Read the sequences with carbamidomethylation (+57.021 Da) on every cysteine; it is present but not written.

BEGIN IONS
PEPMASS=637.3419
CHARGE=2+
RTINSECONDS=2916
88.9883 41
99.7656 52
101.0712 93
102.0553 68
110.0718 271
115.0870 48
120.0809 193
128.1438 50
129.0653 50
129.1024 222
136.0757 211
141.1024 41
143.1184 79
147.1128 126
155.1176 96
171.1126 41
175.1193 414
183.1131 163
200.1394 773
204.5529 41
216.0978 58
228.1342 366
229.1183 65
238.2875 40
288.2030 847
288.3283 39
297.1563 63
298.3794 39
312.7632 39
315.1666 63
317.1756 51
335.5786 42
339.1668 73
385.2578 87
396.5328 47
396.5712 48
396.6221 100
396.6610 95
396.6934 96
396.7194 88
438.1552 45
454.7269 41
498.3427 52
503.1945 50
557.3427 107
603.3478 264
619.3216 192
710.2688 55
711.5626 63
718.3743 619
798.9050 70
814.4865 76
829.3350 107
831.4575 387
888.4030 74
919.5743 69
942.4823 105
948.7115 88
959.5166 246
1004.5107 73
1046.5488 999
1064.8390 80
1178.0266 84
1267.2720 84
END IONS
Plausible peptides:
#1 NLSQIDVTDIR: 99%
Formula: C53H92N16O20 | Calculated mass: 1272.6674 Da | Order not shown by the fragments: N1-L2, V7-D9
Marked peaks: 101.0712 -> imm. Q; 175.1193 -> y1; 200.1394 -> a2; 216.0978 -> int. SQ; 228.1342 -> b2; 229.1183 -> int. ID; 288.2030 -> y2; 297.1563 -> b3-H2O; 315.1666 -> b3; 603.3478 -> y5; 718.3743 -> y6; 831.4575 -> y7; 942.4823 -> y8-NH3; 959.5166 -> y8; 1046.5488 -> y9

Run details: Biological source: Schistosoma mansoni. Recorded for this sample: material: esophageal fragment; time: adult, 45 days after mouse infection. Protein digestion was performed with trypsin.